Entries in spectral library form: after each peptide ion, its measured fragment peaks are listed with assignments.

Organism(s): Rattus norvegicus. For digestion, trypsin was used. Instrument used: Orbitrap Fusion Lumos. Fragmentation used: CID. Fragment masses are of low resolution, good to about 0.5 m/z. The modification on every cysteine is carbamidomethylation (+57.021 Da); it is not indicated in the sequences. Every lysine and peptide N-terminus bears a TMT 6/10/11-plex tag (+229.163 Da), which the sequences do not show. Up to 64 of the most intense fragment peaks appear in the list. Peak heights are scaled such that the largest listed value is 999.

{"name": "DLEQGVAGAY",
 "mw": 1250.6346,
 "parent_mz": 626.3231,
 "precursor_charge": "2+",
 "MZ": [182.1, 200.2, 253.1, 310.2, 376.3, 381.2, 427.2, 436.3, 462.7, 471.7, 473.3, 474.3, 491.3, 500.3, 505.3, 523.0, 526.7, 531.1, 535.0, 535.8, 537.2, 551.8, 560.3, 566.0, 572.5, 573.4, 587.3, 603.5, 608.2, 608.9, 614.0, 616.5, 617.3, 665.3, 702.3, 715.4, 736.5, 772.4, 853.4, 871.5, 942.5, 999.5, 1070.6],
 "ab": [11, 11, 26, 33, 17, 126, 17, 73, 45, 76, 24, 15, 16, 570, 11, 13, 12, 15, 10, 999, 22, 11, 10, 41, 23, 20, 26, 13, 36, 11, 15, 11, 122, 23, 11, 22, 17, 15, 16, 302, 133, 48, 20],
 "ann": ["y1", "", "y2", "y3", "", "y4", "", "", "", "", "", "", "", "", "", "", "", "", "", "", "y6", "", "", "", "", "", "b3", "", "", "", "", "", "parent-H2O^2", "y7", "", "b4", "", "b5", "", "b6", "b7", "b8", "b9"]}
ID confidence: 99%

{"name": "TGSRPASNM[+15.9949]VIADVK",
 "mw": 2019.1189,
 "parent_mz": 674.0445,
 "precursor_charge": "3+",
 "MZ": [301.3, 376.3, 414.4, 475.3, 564.8, 574.4, 582.8, 585.6, 586.3, 590.3, 591.8, 607.9, 610.0, 613.2, 614.2, 615.6, 621.5, 624.0, 627.3, 630.1, 633.7, 636.3, 637.7, 638.9, 641.9, 643.0, 644.7, 646.9, 647.8, 648.6, 652.1, 652.8, 656.1, 657.3, 658.2, 659.4, 660.2, 661.4, 664.7, 665.4, 668.0, 715.9, 729.7, 733.3, 741.5, 743.3, 773.5, 774.5, 791.1, 887.1, 896.0, 899.9, 922.8, 931.6, 932.7, 933.5, 1117.6, 1188.7, 1189.7],
 "ab": [12, 15, 11, 65, 15, 24, 13, 12, 14, 20, 31, 14, 16, 12, 10, 14, 11, 46, 15, 18, 12, 16, 27, 14, 47, 22, 13, 36, 31, 15, 46, 999, 65, 26, 29, 23, 11, 47, 35, 67, 59, 21, 16, 11, 53, 11, 116, 20, 17, 15, 15, 43, 18, 48, 28, 13, 10, 17, 19],
 "ann": ["", "", "", "", "", "b9^2", "", "", "", "", "", "", "", "", "", "", "", "b10^2", "", "", "", "", "", "", "", "", "", "y10^2", "", "", "", "", "", "", "", "", "", "y4", "", "", "", "b12^2", "", "", "", "", "y12^2 or b13^2", "", "", "", "", "", "", "", "", "", "", "", ""]}
ID confidence: 98%

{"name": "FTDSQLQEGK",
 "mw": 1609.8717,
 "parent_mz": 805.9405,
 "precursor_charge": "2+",
 "MZ": [230.3, 349.2, 376.3, 377.3, 433.3, 434.2, 478.2, 496.3, 521.2, 562.3, 575.2, 592.6, 593.3, 594.3, 673.4, 680.3, 690.4, 697.4, 726.8, 739.9, 764.8, 769.9, 771.4, 773.8, 774.9, 780.4, 783.2, 783.9, 784.8, 788.0, 790.3, 793.8, 796.2, 797.1, 808.5, 834.2, 860.4, 877.5, 913.5, 914.5, 921.5, 931.5, 1000.5, 1017.8, 1018.6, 1019.8, 1021.6, 1049.5, 1078.0, 1115.7, 1129.1, 1130.2, 1133.6, 1150.6, 1178.6, 1179.6, 1234.6, 1235.6, 1253.6, 1381.7, 1434.7, 1435.7, 1452.8, 1453.9],
 "ab": [40, 51, 47, 85, 305, 26, 70, 28, 25, 168, 25, 30, 919, 26, 37, 57, 174, 32, 78, 23, 22, 39, 32, 288, 79, 41, 35, 117, 113, 42, 62, 23, 36, 405, 25, 27, 32, 27, 26, 38, 187, 54, 34, 36, 999, 55, 30, 156, 26, 29, 47, 22, 123, 28, 276, 43, 224, 89, 27, 118, 34, 65, 556, 99],
 "ann": ["", "a1", "y1", "b1", "y2", "y2 iso1", "b2", "", "", "y3", "b3-H2O", "", "b3", "b3 iso1", "y4-NH3", "b4", "y4", "", "", "", "", "", "", "", "", "a5", "", "", "", "", "b5-H2O", "", "", "parent-H2O^2", "b5", "", "", "", "y6-H2O", "y6-NH3", "b6", "y6", "y7-H2O", "", "y7", "y7 iso1", "a7", "b7", "", "y8-H2O", "", "", "y8", "a8", "b8", "b8 iso1", "y9", "b9", "", "", "", "", "", ""]}
ID confidence: 99%

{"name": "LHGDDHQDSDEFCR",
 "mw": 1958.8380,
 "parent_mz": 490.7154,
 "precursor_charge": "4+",
 "MZ": [175.2, 226.8, 230.2, 240.7, 241.7, 302.2, 308.0, 326.8, 335.2, 343.2, 345.0, 377.4, 378.1, 379.2, 383.4, 403.0, 406.4, 412.3, 430.0, 438.9, 443.8, 444.8, 450.7, 452.8, 458.8, 470.0, 473.0, 477.5, 478.5, 480.3, 482.0, 483.1, 484.3, 486.2, 510.9, 516.7, 519.9, 528.8, 574.3, 575.0, 593.2, 597.4, 602.3, 603.3, 608.7, 611.2, 612.3, 618.0, 654.9, 666.5, 675.4, 676.4, 726.2, 727.3, 731.0, 732.0, 740.0, 741.0, 741.8, 767.3, 813.3, 814.3, 928.3, 929.3],
 "ab": [33, 108, 28, 177, 47, 28, 65, 63, 208, 64, 245, 69, 76, 43, 719, 64, 130, 331, 26, 257, 31, 345, 816, 341, 70, 45, 48, 61, 49, 31, 999, 88, 49, 33, 31, 46, 172, 66, 58, 40, 52, 27, 60, 75, 32, 212, 53, 74, 40, 78, 316, 34, 130, 54, 58, 84, 220, 252, 30, 62, 147, 45, 81, 27],
 "ann": ["y1", "", "", "b2^2", "", "", "", "", "y2", "b1", "b7^3", "", "", "", "b8^3", "", "", "b9^3", "", "", "", "", "b10^3", "b6^2", "", "", "", "", "", "b2", "y3", "y3 iso1", "", "", "", "b7^2", "y8-H2O^2", "y8^2", "b8^2", "", "y4-H2O", "", "", "", "", "y4", "y4 iso1", "", "y10^2", "", "b10^2", "", "y5", "y5 iso1", "", "y12-H2O^2", "b11^2", "y12^2", "", "b5", "y6", "y6 iso1", "y7", "y7 iso1"]}
ID confidence: 99%